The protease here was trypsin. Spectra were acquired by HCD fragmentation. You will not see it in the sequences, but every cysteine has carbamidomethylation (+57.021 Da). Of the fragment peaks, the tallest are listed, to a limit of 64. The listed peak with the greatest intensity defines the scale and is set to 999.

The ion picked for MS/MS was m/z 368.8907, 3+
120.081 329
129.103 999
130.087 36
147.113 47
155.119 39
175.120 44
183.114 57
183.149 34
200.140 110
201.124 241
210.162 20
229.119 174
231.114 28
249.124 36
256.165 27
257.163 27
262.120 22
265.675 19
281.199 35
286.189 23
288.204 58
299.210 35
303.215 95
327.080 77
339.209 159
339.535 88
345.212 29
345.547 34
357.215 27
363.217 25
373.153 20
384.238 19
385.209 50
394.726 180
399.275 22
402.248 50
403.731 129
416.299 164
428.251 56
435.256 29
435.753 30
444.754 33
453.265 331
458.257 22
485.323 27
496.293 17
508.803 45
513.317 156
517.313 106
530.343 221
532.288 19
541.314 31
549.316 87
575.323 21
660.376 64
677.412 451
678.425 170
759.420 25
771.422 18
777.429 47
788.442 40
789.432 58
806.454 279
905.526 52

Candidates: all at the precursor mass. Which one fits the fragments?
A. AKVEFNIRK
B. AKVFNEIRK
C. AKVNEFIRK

AKVEFNIRK, labeled A.

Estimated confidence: near certain
Fragment matches: immonium F (120.081), y1-H2O (129.103), y1-NH3 (130.087), y1 (147.113), b2-NH3 (183.114), b2 (200.140), int. VE-CO (201.124), int. VE (229.119), y4-NH3++ (257.163), int. FN (262.120), y4++ (265.675), b3-H2O (281.199), y2-NH3 (286.189), b3 (299.210), y2 (303.215), y5++ (339.209), y8+++ (345.212), y8+++ isotope (345.547), int. KVE (357.215), parent-NH3+++ (363.217), int. NIR (384.238), y6-H2O++ (394.726), y3-NH3 (399.275), y6++ (403.731), y3 (416.299), b4 (428.251), y7-NH3++ (444.754), y7++ (453.265), y8-NH3++ (508.803), y4-NH3 (513.317), y8++ (517.313), y4 (530.343), b5 (575.323), y5 (677.412), y6-H2O (788.442), y6-NH3 (789.432), y6 (806.454), y7 (905.526)